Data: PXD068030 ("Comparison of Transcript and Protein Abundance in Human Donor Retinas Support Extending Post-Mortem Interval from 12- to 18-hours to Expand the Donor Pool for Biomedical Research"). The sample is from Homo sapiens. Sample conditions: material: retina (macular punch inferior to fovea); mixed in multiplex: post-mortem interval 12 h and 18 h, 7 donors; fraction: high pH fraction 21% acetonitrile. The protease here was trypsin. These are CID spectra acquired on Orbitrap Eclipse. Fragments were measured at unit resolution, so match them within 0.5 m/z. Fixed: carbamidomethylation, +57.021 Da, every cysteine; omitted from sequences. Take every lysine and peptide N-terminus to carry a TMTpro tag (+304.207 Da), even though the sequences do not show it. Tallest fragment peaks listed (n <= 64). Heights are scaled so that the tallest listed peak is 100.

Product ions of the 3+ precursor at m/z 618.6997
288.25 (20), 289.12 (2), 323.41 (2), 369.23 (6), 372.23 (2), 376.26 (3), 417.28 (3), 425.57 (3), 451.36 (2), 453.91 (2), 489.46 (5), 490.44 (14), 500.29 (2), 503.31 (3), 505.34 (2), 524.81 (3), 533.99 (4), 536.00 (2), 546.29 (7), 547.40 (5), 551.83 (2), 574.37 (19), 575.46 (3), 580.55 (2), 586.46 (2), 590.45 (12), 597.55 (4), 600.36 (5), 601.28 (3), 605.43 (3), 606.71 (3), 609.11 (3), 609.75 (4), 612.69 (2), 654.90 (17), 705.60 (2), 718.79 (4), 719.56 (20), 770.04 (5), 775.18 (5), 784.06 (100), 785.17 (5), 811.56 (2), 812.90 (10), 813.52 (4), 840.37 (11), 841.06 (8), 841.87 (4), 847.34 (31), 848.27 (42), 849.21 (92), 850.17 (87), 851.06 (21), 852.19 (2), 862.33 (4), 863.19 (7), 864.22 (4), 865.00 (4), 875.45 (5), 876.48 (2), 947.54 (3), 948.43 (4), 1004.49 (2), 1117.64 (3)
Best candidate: KIESLEEEIR
ID confidence: 0.99
Modifications: only the fixed ones
Error: +0.9 ppm
Cleavages seen: 8 of 9
Protein's organism: Homo sapiens
Precursor neutral mass: 1853.077 Da
Fragment matches: [(288.25, "y2"), (369.23, "b1 2+"), (417.28, "y3"), (490.44, "b3 2+"), (546.29, "y4"), (590.45, "b5 2+"), (654.90, "b6 2+"), (719.56, "b7 2+"), (784.06, "b8 2+"), (840.37, "b9 2+"), (875.45, "y7"), (876.48, "y7 iso1"), (1004.49, "y8"), (1117.64, "y9")]